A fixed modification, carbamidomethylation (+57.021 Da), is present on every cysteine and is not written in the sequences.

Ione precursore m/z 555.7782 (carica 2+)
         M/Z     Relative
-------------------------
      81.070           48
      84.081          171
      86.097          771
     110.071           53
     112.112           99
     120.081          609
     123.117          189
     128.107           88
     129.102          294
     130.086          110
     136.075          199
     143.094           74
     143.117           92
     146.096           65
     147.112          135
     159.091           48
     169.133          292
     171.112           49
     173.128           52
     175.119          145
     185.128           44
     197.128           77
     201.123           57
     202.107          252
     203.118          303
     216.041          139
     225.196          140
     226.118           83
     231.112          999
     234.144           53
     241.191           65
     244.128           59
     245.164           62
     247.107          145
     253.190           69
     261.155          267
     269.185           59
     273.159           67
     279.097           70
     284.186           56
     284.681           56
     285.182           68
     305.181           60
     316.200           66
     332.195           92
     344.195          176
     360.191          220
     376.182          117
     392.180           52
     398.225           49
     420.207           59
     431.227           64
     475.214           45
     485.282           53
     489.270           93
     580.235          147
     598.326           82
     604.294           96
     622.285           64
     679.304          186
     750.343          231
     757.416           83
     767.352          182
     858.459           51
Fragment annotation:
- y1 +K, 147.112
- y2 +N, 261.155
- y3 +D, 376.182
- y4 +I, 489.270
- y5 +D, 604.294
- y6 +Y, 767.352
- b2 +[Delta:H(2)C(2)]-FG, 231.112
- b3 +I, 344.195
- b5 +YD, 622.285
- y1-H2O, 129.102
- y1-NH3, 130.086
- y2-NH3, 244.128
- a1, 146.096
- a2, 203.118
- a3, 316.200
- int. GI-CO, 143.117
- int. GI, 171.112
- int. YD, 279.097
- int. IYD, 392.180
- Imm-K-NH3, 84.081
- Imm-L/I, 86.097
- Imm-F, 120.081
- Imm-Y, 136.075
Suggested sequence: [Delta:H(2)C(2)]-FGIYDIDNK 0.85
Modified residues: an acetaldehyde adduct on the N-terminus
Monoisotopic mass: 1109.5393 Da
Cleavages seen: 7 of 8
Measured neutral mass: 1109.542 Da
Residues whose order the peaks leave open: F1-G2

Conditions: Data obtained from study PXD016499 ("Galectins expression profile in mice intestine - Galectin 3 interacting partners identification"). Species: Mus musculus. Jejunum enterocyte lysates (Triton X-100/NP40); lactose-agarose pull-down with on-bead trypsin/LysC digestion, or Gal3-His Ni-NTA pull-down, SDS-PAGE band, in-gel digestion, StageTip desalting; nanoLC-MS/MS on Q Exactive HF-X or Orbitrap Fusion. Sample details: strain: C57BL/6; material: jejunum enterocytes. Protease used: trypsin. These are HCD spectra.